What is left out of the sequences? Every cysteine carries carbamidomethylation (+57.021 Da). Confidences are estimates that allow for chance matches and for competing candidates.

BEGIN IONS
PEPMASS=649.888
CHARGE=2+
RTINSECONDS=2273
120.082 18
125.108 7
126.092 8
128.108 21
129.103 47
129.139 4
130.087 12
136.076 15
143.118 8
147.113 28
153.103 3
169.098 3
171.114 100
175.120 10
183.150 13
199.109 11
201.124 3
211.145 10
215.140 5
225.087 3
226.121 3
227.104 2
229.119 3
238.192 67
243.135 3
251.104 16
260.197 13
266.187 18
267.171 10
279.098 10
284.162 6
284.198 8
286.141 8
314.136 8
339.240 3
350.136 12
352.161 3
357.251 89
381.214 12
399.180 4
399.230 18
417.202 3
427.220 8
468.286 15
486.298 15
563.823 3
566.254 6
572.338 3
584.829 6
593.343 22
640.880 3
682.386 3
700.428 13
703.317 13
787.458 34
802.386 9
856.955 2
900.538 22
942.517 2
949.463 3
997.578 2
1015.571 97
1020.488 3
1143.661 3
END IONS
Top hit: [Acetyl]-IKDLSTIEPLK [45%] or [Acetyl]-LKDISTLEPLK [45%]
Measured neutral mass: 1297.761 Da
Annotated peaks (best match):
y9	1015.571
y3	357.251
y1-18	129.103
y7	787.458
y1	147.113
y8	900.538
a1	128.108
b2-18	266.187
y4-18	468.286
y4	486.298
int PL-28	183.150
y6	700.428
y2	260.197
y1-17	130.087
b3-18	381.214
int EP-28	199.109
b2-17	267.171
int PL	211.145
b2	284.198
int TI	215.140
y10^2	572.338
int LS	201.124
y10	1143.661
int DLST	417.202
int IE	243.135
int DL	229.119
precursor-18^2	640.880
y3-18	339.240
b6-18	682.386
y10-17^2	563.823
b8	942.517
int EP	227.104

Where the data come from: Material from Homo sapiens was analysed. The proteins had been digested by trypsin. MS instrument: Q Exactive | fragmentation: HCD.